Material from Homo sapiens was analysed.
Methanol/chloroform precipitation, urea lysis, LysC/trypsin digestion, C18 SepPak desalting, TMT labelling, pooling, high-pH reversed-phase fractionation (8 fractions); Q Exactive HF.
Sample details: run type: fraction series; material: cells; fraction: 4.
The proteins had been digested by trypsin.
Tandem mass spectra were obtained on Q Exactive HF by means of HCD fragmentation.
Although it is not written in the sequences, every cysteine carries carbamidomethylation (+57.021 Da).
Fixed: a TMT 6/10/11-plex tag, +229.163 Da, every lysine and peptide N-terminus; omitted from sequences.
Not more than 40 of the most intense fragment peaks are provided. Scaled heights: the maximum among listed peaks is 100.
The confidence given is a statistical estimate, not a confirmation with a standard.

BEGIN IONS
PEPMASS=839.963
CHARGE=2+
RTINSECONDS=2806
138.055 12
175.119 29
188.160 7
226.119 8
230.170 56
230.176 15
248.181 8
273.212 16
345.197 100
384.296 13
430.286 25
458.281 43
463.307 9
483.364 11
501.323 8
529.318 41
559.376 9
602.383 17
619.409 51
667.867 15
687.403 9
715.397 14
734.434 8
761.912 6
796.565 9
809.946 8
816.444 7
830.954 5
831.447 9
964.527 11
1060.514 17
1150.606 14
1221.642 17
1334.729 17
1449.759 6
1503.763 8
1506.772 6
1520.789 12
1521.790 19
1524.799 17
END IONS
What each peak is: y1 at 175.119, y3 at 619.409, y4 at 734.434, y6 at 964.527, y7 at 1150.606, y8 at 1221.642, y9 at 1334.729, y9++ at 667.867, b1 at 345.197, b2 at 458.281, b3 at 529.318, b4 at 715.397, b5 at 816.444, b7 at 1060.514, y3-NH3 at 602.383, a2 at 430.286, a3 at 501.323, a4 at 687.403, prec-H2O++ at 830.954, prec-NH3++ at 831.447, whole tag at 230.170
Top hit: DIAWTEDSKR
Chance of being right: 0.99
Modified residues: only the fixed ones
Chemical formula: C68[13C]8H121N17[15N]2O23
Protein match: WD repeat-containing protein 1 (WDR1, O75083)
Location: 107-116
Species: Homo sapiens
Neutral mass: 1677.911 Da
Stretches of unproven order: S8-K9